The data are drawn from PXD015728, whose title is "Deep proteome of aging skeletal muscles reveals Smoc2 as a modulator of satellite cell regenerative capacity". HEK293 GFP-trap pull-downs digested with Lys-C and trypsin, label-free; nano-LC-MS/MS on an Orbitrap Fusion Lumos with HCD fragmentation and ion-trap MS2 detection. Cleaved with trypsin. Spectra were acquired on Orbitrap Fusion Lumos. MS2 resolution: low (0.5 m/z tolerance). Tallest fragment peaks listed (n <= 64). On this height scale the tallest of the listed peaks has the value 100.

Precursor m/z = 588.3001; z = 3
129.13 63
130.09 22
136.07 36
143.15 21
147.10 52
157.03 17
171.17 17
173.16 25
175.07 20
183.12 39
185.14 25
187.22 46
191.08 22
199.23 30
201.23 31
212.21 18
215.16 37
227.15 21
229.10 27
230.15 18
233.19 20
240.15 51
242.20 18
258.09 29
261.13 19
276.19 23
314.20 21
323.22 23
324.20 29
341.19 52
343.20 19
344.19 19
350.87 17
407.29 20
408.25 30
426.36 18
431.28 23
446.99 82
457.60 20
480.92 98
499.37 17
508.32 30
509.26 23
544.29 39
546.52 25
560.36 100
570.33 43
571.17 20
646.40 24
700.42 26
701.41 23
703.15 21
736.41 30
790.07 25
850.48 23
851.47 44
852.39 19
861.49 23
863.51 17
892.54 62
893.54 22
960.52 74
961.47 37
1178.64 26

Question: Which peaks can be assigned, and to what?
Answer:
y1-H2O: 129.13
imm(Y): 136.07
y1: 147.10
b2-H2O: 240.15
y2-H2O: 242.20
b2: 258.09
b3-H2O: 341.19
y3-H2O: 343.20
y3-NH3: 344.19
y6++: 350.87
y8++: 480.92
y9++: 546.52
y11++: 646.40
y6: 700.42
y12++: 703.15
y7: 863.51
y8: 960.52
y8 isotope: 961.47
y10: 1178.64

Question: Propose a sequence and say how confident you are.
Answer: EQTLISMPYHVCTLK
Conf.: 0.99
Other possibilities: none

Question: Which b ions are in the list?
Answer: b2.

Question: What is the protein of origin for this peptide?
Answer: Translocation protein SEC63 homolog (SEC63, Q9UGP8), residues 660 to 674.